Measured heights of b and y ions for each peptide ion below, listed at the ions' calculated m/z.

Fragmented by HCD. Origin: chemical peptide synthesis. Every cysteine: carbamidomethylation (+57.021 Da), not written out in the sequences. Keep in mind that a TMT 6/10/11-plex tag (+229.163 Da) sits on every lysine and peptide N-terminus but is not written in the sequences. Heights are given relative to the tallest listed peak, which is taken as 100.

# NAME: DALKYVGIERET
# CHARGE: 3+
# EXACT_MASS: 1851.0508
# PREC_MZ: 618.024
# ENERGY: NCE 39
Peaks
120.066=12% "y(1)+"
249.108=2% "y(2)+"
345.197=62% "b(1)+"
405.209=29% "y(3)+"
416.234=33% "b(2)+"
443.792=65% "b(4)++"
525.323=60% "b(5)++"
529.318=23% "b(3)+"
534.252=6% "y(4)+"
574.858=38% "b(6)++"
603.368=100% "b(7)++"
647.336=2% "y(5)+"
659.910=23% "b(8)++"
662.377=4% "y(9)++"
704.357=19% "y(6)+"
718.919=6% "y(10)++"
724.432=29% "b(9)++"
754.438=25% "y(11)++"
803.426=12% "y(7)+"
966.489=10% "y(8)+"
END

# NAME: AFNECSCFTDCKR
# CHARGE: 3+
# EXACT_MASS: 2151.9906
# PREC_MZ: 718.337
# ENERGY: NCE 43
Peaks
175.119=67% "y(1)+"
266.692=6% "y(2)++"
301.207=100% "b(1)+"
346.707=64% "y(3)++"
404.221=4% "y(4)++"
448.276=47% "b(2)+"
454.745=3% "y(5)++"
528.279=3% "y(6)++"
532.377=4% "y(2)+"
562.319=50% "b(3)+"
608.294=3% "y(7)++"
651.810=2% "y(8)++"
691.361=40% "b(4)+"
692.407=22% "y(3)+"
731.826=2% "y(9)++"
796.347=1% "y(10)++"
807.434=4% "y(4)+"
851.392=12% "b(5)+"
853.368=2% "y(11)++"
908.482=4% "y(5)+"
926.903=2% "y(12)++"
938.424=7% "b(6)+"
989.947=2% "b(12)++"
1055.551=4% "y(6)+"
1098.455=4% "b(7)+"
1215.581=3% "y(7)+"
1302.613=3% "y(8)+"
1462.644=2% "y(9)+"
END

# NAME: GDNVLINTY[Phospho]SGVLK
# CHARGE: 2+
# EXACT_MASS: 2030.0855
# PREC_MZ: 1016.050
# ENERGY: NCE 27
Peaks
376.276=100% "y(1)+"
402.219=94% "b(2)+"
489.360=42% "y(2)+"
516.262=13% "b(3)+"
588.428=7% "y(3)+"
615.330=57% "b(4)+"
645.450=16% "y(4)+"
728.414=65% "b(5)+"
732.482=15% "y(5)+"
841.498=72% "b(6)+"
955.541=23% "b(7)+"
975.511=20% "y(6)+"
1056.589=9% "b(8)+"
1076.559=26% "y(7)+"
1190.602=54% "y(8)+"
1303.686=25% "y(9)+"
1416.770=17% "y(10)+"
1542.740=8% "b(12)+"
1629.881=21% "y(12)+"
1655.824=14% "b(13)+"
END

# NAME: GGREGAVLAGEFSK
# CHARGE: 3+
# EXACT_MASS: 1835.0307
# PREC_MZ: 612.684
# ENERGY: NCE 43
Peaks
250.661=18% "b(3)++"
287.192=5% "b(1)+"
305.692=3% "y(3)++"
315.182=8% "b(4)++"
343.693=13% "b(5)++"
344.213=8% "b(2)+"
376.276=64% "y(1)+"
379.211=39% "b(6)++"
428.746=47% "b(7)++"
463.308=100% "y(2)+"
485.288=41% "b(8)++"
500.314=7% "b(3)+"
520.806=25% "b(9)++"
549.317=27% "b(10)++"
610.376=57% "y(3)+"
613.838=42% "b(11)++"
629.357=3% "b(4)+"
686.378=5% "b(5)+"
687.372=8% "b(12)++"
730.888=2% "b(13)++"
739.419=15% "y(4)+"
757.415=14% "b(6)+"
775.430=2% "y(13)++"
796.440=40% "y(5)+"
856.484=17% "b(7)+"
867.477=29% "y(6)+"
969.568=6% "b(8)+"
980.561=11% "y(7)+"
1040.605=4% "b(9)+"
1079.630=2% "y(8)+"
1097.626=5% "b(10)+"
1226.669=9% "b(11)+"
END

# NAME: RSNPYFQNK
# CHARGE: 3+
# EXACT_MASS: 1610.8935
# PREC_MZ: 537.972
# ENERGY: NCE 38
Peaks
193.639=7% "b(1)++"
294.177=31% "b(3)++"
342.703=53% "b(4)++"
376.276=100% "y(1)+"
386.271=9% "b(1)+"
424.235=83% "b(5)++"
490.319=97% "y(2)+"
497.769=47% "b(6)++"
561.798=29% "b(7)++"
587.346=30% "b(3)+"
618.377=85% "y(3)+"
618.820=17% "b(8)++"
765.446=75% "y(4)+"
847.462=17% "b(5)+"
994.531=10% "b(6)+"
END

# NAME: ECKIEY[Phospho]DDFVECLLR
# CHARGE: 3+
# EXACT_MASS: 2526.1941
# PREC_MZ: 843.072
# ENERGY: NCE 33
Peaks
175.119=52% "y(1)+"
288.203=9% "y(2)+"
359.213=22% "b(1)+"
401.287=5% "y(3)+"
438.754=23% "b(3)++"
495.296=33% "b(4)++"
519.243=9% "b(2)+"
559.818=49% "b(5)++"
561.318=34% "y(4)+"
681.332=11% "b(6)++"
690.360=28% "y(5)+"
738.846=64% "b(7)++"
789.429=9% "y(6)+"
796.359=100% "b(8)++"
869.894=29% "b(9)++"
919.428=21% "b(10)++"
936.497=51% "y(7)+"
983.949=26% "b(11)++"
1004.986=6% "y(13)++"
1051.524=26% "y(8)+"
1063.964=8% "b(12)++"
1085.002=11% "y(14)++"
1120.506=9% "b(13)++"
1177.048=15% "b(14)++"
1409.581=7% "y(10)+"
1538.623=5% "y(11)+"
1651.707=4% "y(12)+"
END

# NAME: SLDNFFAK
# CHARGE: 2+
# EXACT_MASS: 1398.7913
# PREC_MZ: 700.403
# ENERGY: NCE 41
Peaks
317.202=62% "b(1)+"
376.276=54% "y(1)+"
430.286=20% "b(2)+"
447.313=52% "y(2)+"
545.313=100% "b(3)+"
594.381=36% "y(3)+"
659.356=56% "b(4)+"
741.450=15% "y(4)+"
806.425=38% "b(5)+"
855.493=22% "y(5)+"
953.493=24% "b(6)+"
970.520=9% "y(6)+"
1024.530=9% "b(7)+"
1083.604=5% "y(7)+"
END